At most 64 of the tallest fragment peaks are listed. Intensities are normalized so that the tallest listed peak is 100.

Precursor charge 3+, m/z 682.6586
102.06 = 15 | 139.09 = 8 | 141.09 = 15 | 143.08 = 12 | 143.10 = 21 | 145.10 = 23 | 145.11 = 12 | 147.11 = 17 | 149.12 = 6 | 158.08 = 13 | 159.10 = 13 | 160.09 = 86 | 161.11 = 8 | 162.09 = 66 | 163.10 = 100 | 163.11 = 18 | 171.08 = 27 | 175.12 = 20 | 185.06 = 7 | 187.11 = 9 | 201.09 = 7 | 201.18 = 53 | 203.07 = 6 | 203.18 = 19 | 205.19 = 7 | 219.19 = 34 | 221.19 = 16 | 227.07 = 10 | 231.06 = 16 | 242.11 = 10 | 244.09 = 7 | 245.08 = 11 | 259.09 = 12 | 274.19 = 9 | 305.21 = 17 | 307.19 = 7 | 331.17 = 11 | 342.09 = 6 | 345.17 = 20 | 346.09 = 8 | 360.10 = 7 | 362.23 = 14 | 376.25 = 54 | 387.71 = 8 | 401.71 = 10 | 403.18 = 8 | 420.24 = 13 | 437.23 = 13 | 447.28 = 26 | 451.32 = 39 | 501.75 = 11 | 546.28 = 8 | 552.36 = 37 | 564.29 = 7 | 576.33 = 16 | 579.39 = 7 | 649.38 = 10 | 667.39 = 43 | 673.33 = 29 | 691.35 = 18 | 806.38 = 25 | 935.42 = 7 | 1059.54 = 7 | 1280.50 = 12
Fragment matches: b1 at 376.25, y3 at 667.39, y1 at 451.32, y2 at 552.36, b2 at 447.28, b5 at 806.38, b4 at 691.35, intact tag at 305.21, b3 at 576.33, imm(E) at 102.06, b9 at 1280.50, y3-H2O at 649.38, int. DDD at 346.09, int. EDD at 360.10, b6 at 935.42, int. EDD-H2O at 342.09
Proposed sequence: [+304.2054]-AAEDDEDDDVDTK[+304.2054], confident
Modifications: an iTRAQ 8-plex tag on the N-terminus and an iTRAQ 8-plex tag on K13; Chemical formula: C69[13C]14H132N20[15N]2O37; Calculated mass: 2044.9534 Da; Error: +0.3 ppm; Explained intensity: 28%; Bonds covered: 10 of 12; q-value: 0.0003; Organism: Homo sapiens; Order not shown by the fragments: none

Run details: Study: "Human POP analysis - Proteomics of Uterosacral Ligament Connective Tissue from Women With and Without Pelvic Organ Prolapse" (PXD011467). The sample was prepared from Homo sapiens. Sample details: material: uterosacral ligament connective tissue. The proteins underwent trypsin digestion. Instrument: Q Exactive.